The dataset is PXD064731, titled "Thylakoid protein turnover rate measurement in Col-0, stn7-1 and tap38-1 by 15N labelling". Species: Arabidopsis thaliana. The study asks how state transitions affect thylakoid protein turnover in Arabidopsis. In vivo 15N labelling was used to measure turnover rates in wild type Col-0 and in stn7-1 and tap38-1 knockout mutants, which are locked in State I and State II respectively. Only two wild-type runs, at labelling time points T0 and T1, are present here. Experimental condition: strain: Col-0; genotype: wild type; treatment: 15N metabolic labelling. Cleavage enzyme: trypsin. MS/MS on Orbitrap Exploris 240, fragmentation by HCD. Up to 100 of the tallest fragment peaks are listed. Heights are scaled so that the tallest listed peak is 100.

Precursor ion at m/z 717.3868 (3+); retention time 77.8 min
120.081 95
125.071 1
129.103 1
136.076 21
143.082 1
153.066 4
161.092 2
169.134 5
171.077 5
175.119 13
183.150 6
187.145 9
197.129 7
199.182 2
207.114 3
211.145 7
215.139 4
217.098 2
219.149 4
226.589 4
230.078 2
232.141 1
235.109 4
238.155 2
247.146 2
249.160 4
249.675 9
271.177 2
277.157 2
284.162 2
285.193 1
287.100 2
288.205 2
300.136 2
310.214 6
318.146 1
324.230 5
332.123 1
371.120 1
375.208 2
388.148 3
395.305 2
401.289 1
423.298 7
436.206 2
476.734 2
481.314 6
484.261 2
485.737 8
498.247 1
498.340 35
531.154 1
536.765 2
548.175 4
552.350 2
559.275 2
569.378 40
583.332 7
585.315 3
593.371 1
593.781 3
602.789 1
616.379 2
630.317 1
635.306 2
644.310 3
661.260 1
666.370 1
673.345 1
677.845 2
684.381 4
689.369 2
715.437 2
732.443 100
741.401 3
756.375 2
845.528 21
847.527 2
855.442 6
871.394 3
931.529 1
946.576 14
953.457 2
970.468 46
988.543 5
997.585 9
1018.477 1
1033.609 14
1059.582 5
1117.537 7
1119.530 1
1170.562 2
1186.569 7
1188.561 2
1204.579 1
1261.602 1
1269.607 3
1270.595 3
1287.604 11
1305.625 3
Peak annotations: y1 +R 175.12; y2 +I 288.21; y3 +L 401.29; y4 +P 498.34; y4^2+ 249.68; y5 +A 569.38; y5^2+ 285.19; y6 +Y 732.44; y7 +L 845.53; y8 +T 946.58; y9 +S 1033.61; b2 +VP 197.13; b3 +I 310.21; b4 +I 423.30; b5 +C(+57.02) 583.33; b6 +T 684.38; b7 +G 741.40; b8 +N 855.44; b9 +D 970.47; b10 +F 1117.54; b11 +S 1204.58; b12 +T 1305.63; y2-NH3 271.18; y4-NH3 481.31; y5-NH3 552.35; b6-H2O 666.37; b11-H2O 1186.57; b12-H2O 1287.60; a2 169.13; a4 395.31; internal-PI-CO 183.15; internal-TL-CO 187.15; internal-FS-CO 207.11; internal-PI 211.15; internal-TL 215.14; internal-FS-H2O 217.10; internal-ND 230.08; internal-FS 235.11; internal-LY-CO 249.16; internal-LY 277.16; internal-GND 287.10; internal-PII 324.23; internal-TGND 388.15; internal-PIIC(+57.02) 484.26; immonium F 120.08; immonium Y 136.08
ID: VPIIC(+57.02)TGNDFSTLYAPLIR
Probability: 98%
Theoretical neutral mass: 2149.1242 Da | Precursor error: +6.7 ppm | Share of listed intensity explained: 81% | Cleavages seen: 17 of 18 | Order not shown by the fragments: V1-P2
Probable co-eluting peptide: FVQAGSEVSALLGR, charge 2, m/z 717.39; its peaks: y2 232.14; b2 247.15; y6 616.38; y9 931.53; y10 988.54; y11 1059.58